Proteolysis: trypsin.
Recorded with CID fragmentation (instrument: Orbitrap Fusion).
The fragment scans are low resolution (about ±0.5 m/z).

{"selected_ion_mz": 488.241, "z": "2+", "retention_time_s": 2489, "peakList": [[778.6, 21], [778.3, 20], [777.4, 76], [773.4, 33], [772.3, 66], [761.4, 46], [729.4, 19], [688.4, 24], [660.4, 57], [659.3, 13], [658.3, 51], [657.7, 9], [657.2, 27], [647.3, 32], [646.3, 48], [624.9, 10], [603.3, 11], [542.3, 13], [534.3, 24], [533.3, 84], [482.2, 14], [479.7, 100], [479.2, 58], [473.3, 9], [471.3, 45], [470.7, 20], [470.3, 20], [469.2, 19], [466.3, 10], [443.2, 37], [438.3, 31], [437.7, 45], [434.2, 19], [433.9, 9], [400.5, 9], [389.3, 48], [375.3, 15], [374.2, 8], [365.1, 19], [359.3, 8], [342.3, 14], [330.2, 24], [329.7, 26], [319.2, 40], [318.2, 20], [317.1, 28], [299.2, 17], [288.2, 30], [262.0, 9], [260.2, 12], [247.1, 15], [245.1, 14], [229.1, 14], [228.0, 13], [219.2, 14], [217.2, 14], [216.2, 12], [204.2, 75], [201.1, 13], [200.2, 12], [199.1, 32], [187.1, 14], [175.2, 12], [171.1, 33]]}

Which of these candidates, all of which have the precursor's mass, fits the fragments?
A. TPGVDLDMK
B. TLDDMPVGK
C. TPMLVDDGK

Which one? C, TPMLVDDGK. Count the b and y ions that match: 5 for A, 8 for B and 15 for C.

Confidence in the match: very strong, 99%
Peak identities:
171.1 → a2
187.1 → y2-NH3
199.1 → b2
204.2 → y2
319.2 → y3
330.2 → b3
389.3 → y7^2
434.2 → y4
437.7 → y8^2
443.2 → b4
479.2 → p-H2O^2
533.3 → y5
534.3 → y5 isotope
542.3 → b5
646.3 → y6
772.3 → b7
773.4 → b7 isotope
777.4 → y7
778.3 → y7 isotope